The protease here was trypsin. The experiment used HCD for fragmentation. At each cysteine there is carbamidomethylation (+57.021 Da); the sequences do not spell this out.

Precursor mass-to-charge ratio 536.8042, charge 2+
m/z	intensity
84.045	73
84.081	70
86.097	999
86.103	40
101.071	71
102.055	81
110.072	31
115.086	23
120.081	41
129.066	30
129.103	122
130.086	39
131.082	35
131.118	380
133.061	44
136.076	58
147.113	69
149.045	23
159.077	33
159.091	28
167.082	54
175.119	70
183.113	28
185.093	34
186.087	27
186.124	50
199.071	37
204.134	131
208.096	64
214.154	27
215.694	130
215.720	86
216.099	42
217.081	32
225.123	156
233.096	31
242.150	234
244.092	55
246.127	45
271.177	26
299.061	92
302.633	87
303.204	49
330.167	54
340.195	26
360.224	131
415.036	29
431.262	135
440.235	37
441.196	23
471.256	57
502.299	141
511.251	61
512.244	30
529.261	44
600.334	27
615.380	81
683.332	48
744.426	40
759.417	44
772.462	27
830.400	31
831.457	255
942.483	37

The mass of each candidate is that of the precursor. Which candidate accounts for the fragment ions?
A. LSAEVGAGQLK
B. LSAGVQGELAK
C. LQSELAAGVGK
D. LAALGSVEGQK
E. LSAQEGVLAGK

Option C: LQSELAAGVGK.

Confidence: 99%
Peaks accounted for: 147.113 = y1 +K, 204.134 = y2 +G, 303.204 = y3 +V, 360.224 = y4 +G, 431.262 = y5 +A, 502.299 = y6 +A, 615.380 = y7 +L, 744.426 = y8 +E, 831.457 = y9 +S, 242.150 = b2 +LQ, 129.103 = y1-H2O, 130.086 = y1-NH3, 186.124 = y2-H2O, 942.483 = y10-NH3, 471.256 = y10-H2O++, 225.123 = b2-NH3, 441.196 = b4-NH3, 214.154 = a2, 129.066 = internal AG, 199.071 = internal SE-H2O, 216.099 = internal QS, 217.081 = internal SE, 330.167 = internal SEL, 84.045 = imm. E-H2O, 84.081 = imm. K-NH3, 86.097 = imm. L/I, 101.071 = imm. Q, 102.055 = imm. E